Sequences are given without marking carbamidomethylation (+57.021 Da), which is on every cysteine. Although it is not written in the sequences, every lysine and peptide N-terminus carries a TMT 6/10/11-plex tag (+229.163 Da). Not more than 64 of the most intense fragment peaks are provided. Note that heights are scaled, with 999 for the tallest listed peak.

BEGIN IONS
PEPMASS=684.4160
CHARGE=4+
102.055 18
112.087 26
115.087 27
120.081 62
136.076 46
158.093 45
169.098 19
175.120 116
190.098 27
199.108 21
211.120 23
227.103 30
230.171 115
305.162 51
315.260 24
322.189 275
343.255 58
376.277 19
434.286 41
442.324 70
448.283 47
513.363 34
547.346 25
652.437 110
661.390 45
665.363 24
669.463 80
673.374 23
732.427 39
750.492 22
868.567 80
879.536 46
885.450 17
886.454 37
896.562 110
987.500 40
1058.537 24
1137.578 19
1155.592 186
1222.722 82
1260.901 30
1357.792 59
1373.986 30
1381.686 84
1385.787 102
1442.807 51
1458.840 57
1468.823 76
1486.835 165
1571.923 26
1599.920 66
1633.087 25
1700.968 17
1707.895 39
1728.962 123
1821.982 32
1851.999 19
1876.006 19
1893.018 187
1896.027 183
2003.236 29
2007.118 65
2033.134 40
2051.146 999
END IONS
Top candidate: VFANAPDSACVIGLKKK, 90%
PTMs: only the fixed ones | Chemical formula: C113[13C]16H216N26[15N]4O31S | Calculated monoisotopic mass: 2733.6387 Da | Precursor mass error: -1.4 ppm | Matched intensity: 9% | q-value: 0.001 | Residues the ladder does not order: V1-A3, P6-A9, C10-V11, G13-K16
Assignments:
120.081 imm(F)
230.171 intact tag
376.277 y1
547.346 b3
661.390 b4
732.427 b5
1260.901 y5
1373.986 y6
1633.087 y8
2003.236 y12

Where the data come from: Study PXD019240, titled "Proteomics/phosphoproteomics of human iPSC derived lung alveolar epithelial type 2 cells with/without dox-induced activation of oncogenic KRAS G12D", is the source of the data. Sample: Homo sapiens. Sample conditions: strain: iPSC line with NKX2-1 GFP and SFTPC tdTomato reporters; material: iPSC-derived alveolar epithelial type 2 cells; genotype: doxycycline-inducible KRAS G12D in AAVS1; extract: whole proteome; tmt mix: doxycycline vs vehicle. The digesting enzyme was trypsin. Recorded on Q Exactive HF-X. Fragment peaks have been charge-reduced to 1+ wherever their charge could be determined.